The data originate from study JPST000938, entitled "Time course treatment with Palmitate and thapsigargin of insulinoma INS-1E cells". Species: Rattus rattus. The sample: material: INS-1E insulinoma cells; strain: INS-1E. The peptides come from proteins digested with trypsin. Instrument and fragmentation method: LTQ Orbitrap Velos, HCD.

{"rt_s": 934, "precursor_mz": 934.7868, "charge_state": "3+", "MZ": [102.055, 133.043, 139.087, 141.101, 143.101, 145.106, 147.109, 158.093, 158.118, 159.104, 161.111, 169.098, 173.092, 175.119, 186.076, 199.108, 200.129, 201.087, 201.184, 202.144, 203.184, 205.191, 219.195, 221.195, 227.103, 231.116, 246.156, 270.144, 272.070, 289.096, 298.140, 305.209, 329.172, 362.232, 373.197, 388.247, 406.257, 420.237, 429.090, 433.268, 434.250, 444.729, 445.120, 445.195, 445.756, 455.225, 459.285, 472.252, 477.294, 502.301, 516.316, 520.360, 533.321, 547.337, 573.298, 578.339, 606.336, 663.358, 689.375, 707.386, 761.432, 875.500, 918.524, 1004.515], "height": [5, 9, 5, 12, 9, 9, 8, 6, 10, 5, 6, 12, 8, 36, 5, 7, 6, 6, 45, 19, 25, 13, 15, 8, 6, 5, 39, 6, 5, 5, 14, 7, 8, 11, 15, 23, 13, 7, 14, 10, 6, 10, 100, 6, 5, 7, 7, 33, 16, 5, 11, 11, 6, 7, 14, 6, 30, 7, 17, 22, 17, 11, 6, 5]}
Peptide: (itraq8)-TAETPAEC(cam)QEEC(cam)SK(itraq8)TPEAR
Match confidence: 99%
Modified residues: an iTRAQ 8-plex tag on the N-terminus, carbamidomethylation on C8, carbamidomethylation on C12 and an iTRAQ 8-plex tag on K14; Theoretical neutral mass: 2801.3421 Da; Error: -1.3 ppm; Share of listed intensity explained: 35%; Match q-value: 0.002; Neutral mass: 2801.339 Da; Order not shown by the fragments: P5-E7, C8-K14, P16-E17
Matched peaks: 102.06 = immonium E, 133.04 = immonium C(cam), 158.09 = y1-NH3, 175.12 = y1, 246.16 = y2, 270.14 = int TPA, 298.14 = int PAE, 305.21 = whole tag, 406.26 = b1, 455.23 = y4-NH3, 459.29 = b2-H2O, 472.25 = y4, 477.29 = b2, 573.30 = y5, 578.34 = a3, 606.34 = b3, 689.38 = b4-H2O, 707.39 = b4, 1004.52 = b7